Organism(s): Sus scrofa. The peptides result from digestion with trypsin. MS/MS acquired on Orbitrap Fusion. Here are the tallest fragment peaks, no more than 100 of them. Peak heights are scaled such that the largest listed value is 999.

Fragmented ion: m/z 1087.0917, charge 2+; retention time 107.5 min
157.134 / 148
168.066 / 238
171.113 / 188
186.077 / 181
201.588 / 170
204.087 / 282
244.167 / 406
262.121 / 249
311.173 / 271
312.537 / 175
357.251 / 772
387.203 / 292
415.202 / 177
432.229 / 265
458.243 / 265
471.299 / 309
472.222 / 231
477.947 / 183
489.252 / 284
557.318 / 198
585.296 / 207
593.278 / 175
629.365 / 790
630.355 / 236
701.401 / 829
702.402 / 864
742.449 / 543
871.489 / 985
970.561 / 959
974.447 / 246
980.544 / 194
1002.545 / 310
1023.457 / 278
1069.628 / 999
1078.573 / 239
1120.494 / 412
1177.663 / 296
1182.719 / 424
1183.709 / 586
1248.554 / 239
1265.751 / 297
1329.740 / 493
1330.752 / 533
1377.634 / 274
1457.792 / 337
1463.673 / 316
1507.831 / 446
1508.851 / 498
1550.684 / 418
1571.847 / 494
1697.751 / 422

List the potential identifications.
1. AVFNGLNQM[+15.9949]IVVELGTNPLK	99%

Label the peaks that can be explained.
y3 = 357.251, y4 = 471.299, y6 = 629.365, y7 = 742.449, y8 = 871.489, y9 = 970.561, y10 = 1069.628, y11 = 1182.719, y12 = 1329.740, y13 = 1457.792, y14 = 1571.847, b2 = 171.113, b4 = 432.229, b5 = 489.252, y12-CH4SO = 1265.751, b4-NH3 = 415.202, b5-NH3 = 472.222, b6-NH3 = 585.296, b9-NH3 = 974.447, prec-NH3++ = 1078.573, int FN = 262.121, y12 iso1 = 1330.752

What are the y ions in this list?
y3, y4, y6, y7, y8, y9, y10, y11, y12, y13 and y14.

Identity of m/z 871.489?
Assignment for m/z 871.489: y8, i.e. the last 8 residues (ELGTNPLK), charge 1+.

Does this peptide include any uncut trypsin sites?
No missed cleavages.

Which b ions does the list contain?
b2, b4 and b5.